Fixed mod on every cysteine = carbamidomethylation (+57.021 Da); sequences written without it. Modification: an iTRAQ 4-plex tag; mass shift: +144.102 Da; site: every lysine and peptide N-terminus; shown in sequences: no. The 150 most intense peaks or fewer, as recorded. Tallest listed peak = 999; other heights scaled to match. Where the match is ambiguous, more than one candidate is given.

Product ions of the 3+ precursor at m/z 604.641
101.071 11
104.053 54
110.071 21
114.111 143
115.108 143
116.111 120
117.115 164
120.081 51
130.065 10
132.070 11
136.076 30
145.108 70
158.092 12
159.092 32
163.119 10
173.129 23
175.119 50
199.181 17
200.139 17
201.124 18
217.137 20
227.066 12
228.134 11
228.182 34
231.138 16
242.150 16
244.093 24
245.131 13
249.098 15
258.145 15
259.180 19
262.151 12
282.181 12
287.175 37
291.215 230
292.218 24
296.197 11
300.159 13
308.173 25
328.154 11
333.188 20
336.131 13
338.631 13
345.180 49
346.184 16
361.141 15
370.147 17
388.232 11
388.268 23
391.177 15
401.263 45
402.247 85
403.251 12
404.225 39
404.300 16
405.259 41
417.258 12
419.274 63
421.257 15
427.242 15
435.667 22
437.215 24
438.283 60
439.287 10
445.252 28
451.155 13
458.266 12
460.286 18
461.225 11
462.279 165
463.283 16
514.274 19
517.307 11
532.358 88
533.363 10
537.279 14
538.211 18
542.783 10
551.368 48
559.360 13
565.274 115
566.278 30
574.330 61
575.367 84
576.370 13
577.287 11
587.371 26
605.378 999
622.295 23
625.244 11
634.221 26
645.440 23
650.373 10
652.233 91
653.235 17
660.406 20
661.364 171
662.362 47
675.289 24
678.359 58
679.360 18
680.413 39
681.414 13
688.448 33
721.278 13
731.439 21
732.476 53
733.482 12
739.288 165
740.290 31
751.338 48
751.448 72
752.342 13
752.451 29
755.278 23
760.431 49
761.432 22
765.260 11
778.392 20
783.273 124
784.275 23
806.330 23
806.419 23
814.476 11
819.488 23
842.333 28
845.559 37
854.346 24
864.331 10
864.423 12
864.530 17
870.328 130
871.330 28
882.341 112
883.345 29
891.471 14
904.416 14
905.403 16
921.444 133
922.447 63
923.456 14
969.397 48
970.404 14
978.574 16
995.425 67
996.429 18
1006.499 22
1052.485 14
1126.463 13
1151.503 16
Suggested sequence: YEQLQDMVSGLAASR
Est. probability: 0.99
Modifications: only the fixed ones
Elemental formula: C74[13C]3H126N21[15N]O26S
Calculated mass: 1810.9005 Da
Protein: Glutamine-rich protein 2 (Qrich2, Q3V2A7)
Observed mass: 1810.901 Da
Assignments: 175.119: y1 +R | 262.151: y2 +S | 333.188: y3 +A | 404.225: y4 +A | 517.307: y5 +L | 574.330: y6 +G | 661.364: y7 +S | 760.431: y8 +V | 891.471: y9 +M | 1006.499: y10 +D | 308.173: b1 +Y | 437.215: b2 +E | 565.274: b3 +Q | 678.359: b4 +L | 806.419: b5 +Q | 921.444: b6 +D | 1052.485: b7 +M | 158.092: y1-NH3 | 904.416: b6-NH3 | 537.279: a3 | 242.150: int. GLA | 258.145: int. SGL | 101.071: imm. Q | 104.053: imm. M | 136.076: imm. Y | 145.108: cleaved tag | 114.111: tag reporter | 115.108: tag reporter | 116.111: tag reporter | 117.115: tag reporter | 566.278: b3 iso1 | 662.362: y7 iso1 | 679.360: b4 iso1 | 761.432: y8 iso1 | 922.447: b6 iso1 | 923.456: b6 iso2

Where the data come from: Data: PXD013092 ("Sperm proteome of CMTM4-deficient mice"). Sample origin: Mus musculus. Experimental condition: material: sperm; itraq mix: Cmtm4 knockout and wild type. Digestion enzyme: trypsin. Acquisition was done on Q Exactive.